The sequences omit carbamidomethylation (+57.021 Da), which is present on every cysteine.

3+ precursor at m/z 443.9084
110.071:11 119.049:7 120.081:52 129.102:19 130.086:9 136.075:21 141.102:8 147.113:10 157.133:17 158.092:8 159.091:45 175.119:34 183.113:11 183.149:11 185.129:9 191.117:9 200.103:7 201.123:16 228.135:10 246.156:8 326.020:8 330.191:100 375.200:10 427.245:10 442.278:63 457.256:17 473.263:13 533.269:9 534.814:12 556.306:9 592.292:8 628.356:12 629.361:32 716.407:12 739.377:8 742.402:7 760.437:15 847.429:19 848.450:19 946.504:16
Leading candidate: LAAQVGAYHLMR (0.90)
Mods: none
Molecular formula: C59H96N18O15S
Precursor error: +0.8 ppm
Explained intensity: 20%
Cleavages seen: 5 of 11
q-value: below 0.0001
From protein: Alanine dehydrogenase (ald, P9WQB1)
Taxon: Mycobacterium tuberculosis
Observed mass: 1328.703 Da
Order not fixed by the main ion series: L1-A2, A3-Q4, G6-Y8, H9-M11
Labelled peaks: y1 (175.119), Imm-Y (136.075), y7 (847.429), a2 (157.133), y8 (946.504), Imm-H (110.071), b2 (185.129), y4 (556.306), y1-NH3 (158.092)

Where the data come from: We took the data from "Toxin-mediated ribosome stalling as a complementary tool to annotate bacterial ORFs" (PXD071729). The origin of the sample is Mycobacterium tuberculosis H37Rv. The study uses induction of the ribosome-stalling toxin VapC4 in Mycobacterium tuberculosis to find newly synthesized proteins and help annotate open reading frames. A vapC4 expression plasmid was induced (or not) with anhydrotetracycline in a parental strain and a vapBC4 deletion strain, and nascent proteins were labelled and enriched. Cleaved with trypsin. Data were collected on Orbitrap Eclipse.